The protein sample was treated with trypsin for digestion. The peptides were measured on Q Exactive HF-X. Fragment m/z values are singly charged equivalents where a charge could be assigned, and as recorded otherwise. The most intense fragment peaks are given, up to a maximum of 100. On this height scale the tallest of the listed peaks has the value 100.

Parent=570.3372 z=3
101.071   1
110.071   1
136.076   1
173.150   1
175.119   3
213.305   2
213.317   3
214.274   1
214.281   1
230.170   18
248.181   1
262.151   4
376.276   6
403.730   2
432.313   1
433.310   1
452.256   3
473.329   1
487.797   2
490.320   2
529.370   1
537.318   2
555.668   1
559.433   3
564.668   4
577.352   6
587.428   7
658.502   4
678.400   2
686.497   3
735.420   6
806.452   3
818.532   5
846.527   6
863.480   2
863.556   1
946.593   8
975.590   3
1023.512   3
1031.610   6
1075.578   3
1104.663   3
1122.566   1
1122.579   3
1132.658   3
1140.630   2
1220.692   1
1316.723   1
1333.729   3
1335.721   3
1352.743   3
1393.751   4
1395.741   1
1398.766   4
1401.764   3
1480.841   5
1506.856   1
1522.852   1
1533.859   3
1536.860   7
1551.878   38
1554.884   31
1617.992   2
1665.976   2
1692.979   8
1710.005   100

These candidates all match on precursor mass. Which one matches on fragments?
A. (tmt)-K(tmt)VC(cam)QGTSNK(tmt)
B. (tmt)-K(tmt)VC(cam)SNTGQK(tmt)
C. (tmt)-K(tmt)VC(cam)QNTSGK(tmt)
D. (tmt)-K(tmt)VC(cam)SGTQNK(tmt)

Answer: A ((tmt)-K(tmt)VC(cam)QGTSNK(tmt)). The counts of b and y ions that match are 15 for A, 8 for B, 10 for C and 9 for D.

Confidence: high
Ions assigned: 101.071 imm(Q), 230.170 tag ion, 376.276 y1, 487.797 b4(2+), 490.320 y2, 559.433 a1, 564.668 parent-NH3(3+), 577.352 y3, 587.428 b1, 658.502 a2, 678.400 y4, 686.497 b2, 735.420 y5, 818.532 a3, 846.527 b3, 863.480 y6, 1023.512 y7, 1031.610 b5, 1104.663 a6, 1122.579 y8, 1132.658 b6, 1333.729 b8